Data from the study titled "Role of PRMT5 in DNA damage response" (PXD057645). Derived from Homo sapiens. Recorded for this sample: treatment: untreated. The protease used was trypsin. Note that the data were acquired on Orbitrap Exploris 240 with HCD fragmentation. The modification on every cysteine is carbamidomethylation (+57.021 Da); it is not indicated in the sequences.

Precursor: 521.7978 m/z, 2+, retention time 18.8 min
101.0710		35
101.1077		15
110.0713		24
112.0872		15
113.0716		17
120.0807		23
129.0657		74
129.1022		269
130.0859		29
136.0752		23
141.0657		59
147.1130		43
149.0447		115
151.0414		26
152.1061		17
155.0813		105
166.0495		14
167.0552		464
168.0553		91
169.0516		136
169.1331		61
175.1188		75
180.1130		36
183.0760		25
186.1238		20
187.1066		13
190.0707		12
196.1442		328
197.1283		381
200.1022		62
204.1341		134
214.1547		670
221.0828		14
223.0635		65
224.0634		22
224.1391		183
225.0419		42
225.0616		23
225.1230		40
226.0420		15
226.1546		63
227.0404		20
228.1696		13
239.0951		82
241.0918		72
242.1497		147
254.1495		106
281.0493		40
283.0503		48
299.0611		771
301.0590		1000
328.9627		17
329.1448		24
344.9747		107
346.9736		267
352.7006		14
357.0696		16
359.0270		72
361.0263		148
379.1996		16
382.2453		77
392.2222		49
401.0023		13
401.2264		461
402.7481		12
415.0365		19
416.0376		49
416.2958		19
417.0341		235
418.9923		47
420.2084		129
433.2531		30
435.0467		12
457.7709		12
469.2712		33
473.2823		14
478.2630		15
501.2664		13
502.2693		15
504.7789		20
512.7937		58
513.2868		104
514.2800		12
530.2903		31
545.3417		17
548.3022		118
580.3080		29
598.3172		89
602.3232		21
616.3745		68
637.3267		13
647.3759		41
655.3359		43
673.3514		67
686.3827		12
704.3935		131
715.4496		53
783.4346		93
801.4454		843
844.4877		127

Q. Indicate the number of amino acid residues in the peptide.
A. Length: 10 residues.

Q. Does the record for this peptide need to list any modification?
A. No, nothing to report.

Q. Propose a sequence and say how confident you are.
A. QLPGVKSEGK [confident, 99%]

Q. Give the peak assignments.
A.
  101.0710 a1+
  101.1077 imm K
  129.1022 y1-H2O+
  130.0859 y1-NH3+
  147.1130 y1+
  186.1238 y2-H2O+
  187.1066 y2-NH3+
  204.1341 y2+
  214.1547 a2+
  224.1391 b2-H2O+
  225.1230 b2-NH3+
  242.1497 b2+
  254.1495 internal PGV
  352.7006 y7++
  379.1996 b4-NH3+
  382.2453 internal PGVK
  392.2222 y8-H2O++
  401.2264 y8++
  420.2084 y4+
  457.7709 y9++
  478.2630 b5-NH3+
  512.7937 precursor-H2O++
  513.2868 precursor-NH3++
  530.2903 y5-H2O+
  548.3022 y5+
  598.3172 internal PGVKSE
  647.3759 y6+
  686.3827 y7-H2O+
  704.3935 y7+
  783.4346 y8-H2O+
  801.4454 y8+

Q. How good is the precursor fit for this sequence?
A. m/z calculated: 521.7982. Resulting error: -0.8 ppm.

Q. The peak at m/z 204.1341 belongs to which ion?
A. m/z 204.1341 = y2+; the last 2 residues (GK), charge 1+.